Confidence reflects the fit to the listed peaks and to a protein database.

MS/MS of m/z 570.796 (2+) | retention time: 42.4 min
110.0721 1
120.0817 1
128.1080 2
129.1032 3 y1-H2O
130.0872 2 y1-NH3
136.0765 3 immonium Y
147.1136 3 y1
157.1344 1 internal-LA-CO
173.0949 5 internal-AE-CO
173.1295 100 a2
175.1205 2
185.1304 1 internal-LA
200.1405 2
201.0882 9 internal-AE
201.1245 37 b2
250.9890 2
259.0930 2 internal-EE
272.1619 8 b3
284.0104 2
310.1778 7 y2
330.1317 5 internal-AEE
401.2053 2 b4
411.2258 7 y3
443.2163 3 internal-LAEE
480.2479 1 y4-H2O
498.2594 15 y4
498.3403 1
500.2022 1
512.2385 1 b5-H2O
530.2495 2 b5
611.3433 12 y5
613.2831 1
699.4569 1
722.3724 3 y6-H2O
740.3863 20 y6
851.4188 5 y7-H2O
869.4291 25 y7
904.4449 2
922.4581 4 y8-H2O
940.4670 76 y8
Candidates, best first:
  SLAEELSTYK (prob. 0.99)
Modifications: none
Monoisotopic mass: 1139.5710 Da
Intensity explained: 95%
Protein: Syncoilin (SYNC, Q9H7C4)
Protein's organism: Homo sapiens
Neutral mass: 1139.577 Da

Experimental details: The biological material was derived from Homo sapiens. The technique used to fragment the peptides was HCD.